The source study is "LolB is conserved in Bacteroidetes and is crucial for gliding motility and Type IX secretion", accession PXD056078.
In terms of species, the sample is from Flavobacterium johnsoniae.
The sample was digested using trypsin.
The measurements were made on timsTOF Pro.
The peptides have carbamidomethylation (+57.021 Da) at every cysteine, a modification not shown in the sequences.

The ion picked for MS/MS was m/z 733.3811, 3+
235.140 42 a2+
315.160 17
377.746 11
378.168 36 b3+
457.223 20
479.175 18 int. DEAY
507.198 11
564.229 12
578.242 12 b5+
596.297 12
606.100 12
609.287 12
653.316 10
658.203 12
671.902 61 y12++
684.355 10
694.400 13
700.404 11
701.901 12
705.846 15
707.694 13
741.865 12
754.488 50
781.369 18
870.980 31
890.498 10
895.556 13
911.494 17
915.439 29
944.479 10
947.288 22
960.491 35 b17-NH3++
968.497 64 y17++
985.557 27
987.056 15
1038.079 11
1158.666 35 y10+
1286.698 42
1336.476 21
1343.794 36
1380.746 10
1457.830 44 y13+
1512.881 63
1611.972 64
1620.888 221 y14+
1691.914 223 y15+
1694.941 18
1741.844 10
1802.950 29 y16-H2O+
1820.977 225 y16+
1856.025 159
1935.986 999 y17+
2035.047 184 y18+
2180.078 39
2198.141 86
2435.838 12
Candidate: YVDEAYDAIFVRPVNALSR
Posterior probability: 0.90
Precursor mass error: +2.1 ppm | Bonds covered: 8 of 18 | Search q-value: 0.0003 | Taxon: Flavobacterium johnsoniae | Neutral mass: 2197.121 Da | Termini: one end was not made by the enzyme | Residues whose order the peaks leave open: A8-I9, F10-R19